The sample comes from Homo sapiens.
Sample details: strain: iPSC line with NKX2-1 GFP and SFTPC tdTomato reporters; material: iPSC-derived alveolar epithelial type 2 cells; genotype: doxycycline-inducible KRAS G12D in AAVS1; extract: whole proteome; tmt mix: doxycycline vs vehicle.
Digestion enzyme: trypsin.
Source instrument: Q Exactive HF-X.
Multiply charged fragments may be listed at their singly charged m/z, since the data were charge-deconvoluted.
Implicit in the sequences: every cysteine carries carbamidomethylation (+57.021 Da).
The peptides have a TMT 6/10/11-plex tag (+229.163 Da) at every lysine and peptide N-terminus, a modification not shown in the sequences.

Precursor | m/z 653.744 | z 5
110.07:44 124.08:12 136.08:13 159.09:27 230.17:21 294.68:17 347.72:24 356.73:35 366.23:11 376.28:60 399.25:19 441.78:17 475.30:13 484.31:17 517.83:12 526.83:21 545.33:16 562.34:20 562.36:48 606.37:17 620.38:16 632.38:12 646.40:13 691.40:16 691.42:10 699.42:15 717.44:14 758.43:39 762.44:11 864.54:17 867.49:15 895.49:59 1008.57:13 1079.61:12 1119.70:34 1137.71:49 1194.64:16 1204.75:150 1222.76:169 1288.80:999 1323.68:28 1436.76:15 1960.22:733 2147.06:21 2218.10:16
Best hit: VDTVNHLADELINSGHSDAATIAEWK (0.90)
Modified residues: only the fixed ones; Elemental formula: C137[13C]8H228N36[15N]2O47; Explained intensity: 16%; Source protein: Spectrin beta chain, non-erythrocytic 1 (SPTBN1, Q01082); Location: 1755-1780; Organism: Homo sapiens; Measured neutral mass: 3263.684 Da
Peaks accounted for:
y1+ 376.28
y2+ 562.36
y3+ 691.40
y4+ 762.44
b5+ 758.43
b6+ 895.49
b7+ 1008.57
b8+ 1079.61
b9+ 1194.64
b10+ 1323.68
b11+ 1436.76
b18+ 2147.06
b19+ 2218.10
y2-NH3+ 545.33
a6+ 867.49
imm(H) 110.07
imm(W) 159.09
tag ion 230.17